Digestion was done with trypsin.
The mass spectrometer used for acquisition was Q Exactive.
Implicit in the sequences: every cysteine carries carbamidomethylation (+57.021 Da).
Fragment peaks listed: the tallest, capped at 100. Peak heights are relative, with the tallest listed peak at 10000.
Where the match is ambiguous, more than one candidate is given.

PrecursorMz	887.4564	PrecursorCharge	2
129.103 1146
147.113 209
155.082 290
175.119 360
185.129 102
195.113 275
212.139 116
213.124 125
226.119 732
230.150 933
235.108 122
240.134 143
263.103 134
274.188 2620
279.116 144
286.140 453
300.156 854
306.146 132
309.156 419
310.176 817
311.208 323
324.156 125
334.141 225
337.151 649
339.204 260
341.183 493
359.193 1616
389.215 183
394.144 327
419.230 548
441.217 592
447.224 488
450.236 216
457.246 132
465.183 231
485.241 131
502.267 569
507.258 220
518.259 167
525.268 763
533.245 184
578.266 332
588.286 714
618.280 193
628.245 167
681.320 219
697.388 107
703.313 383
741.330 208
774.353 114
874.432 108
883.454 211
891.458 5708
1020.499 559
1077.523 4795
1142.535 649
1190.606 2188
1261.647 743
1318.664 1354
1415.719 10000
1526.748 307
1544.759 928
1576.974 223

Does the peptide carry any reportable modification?
No reportable modification.

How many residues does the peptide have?
16 residues.

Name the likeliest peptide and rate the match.
TKEPGALGEPLYEDVR
Confidence: 0.99

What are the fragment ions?
- int(PG), 155.08
- y1, 175.12
- int(AL), 185.13
- b2-18, 212.14
- b2-17, 213.12
- int(PGA), 226.12
- b2, 230.15
- y2, 274.19
- int(LGE), 300.16
- int(PGAL), 339.20
- b3-18, 341.18
- b3, 359.19
- y3, 389.22
- y4, 518.26
- int(PGALGE), 525.27
- int(PLYED), 618.28
- y5, 681.32
- b7, 697.39
- y7-17, 874.43
- b9, 883.45
- y7, 891.46
- y8, 1020.50
- y9, 1077.52
- y10, 1190.61
- y11, 1261.65
- y12, 1318.66
- y13, 1415.72
- y14-18, 1526.75
- y14, 1544.76

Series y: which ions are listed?
y1, y2, y3, y4, y5, y7, y8, y9, y10, y11, y12, y13 and y14.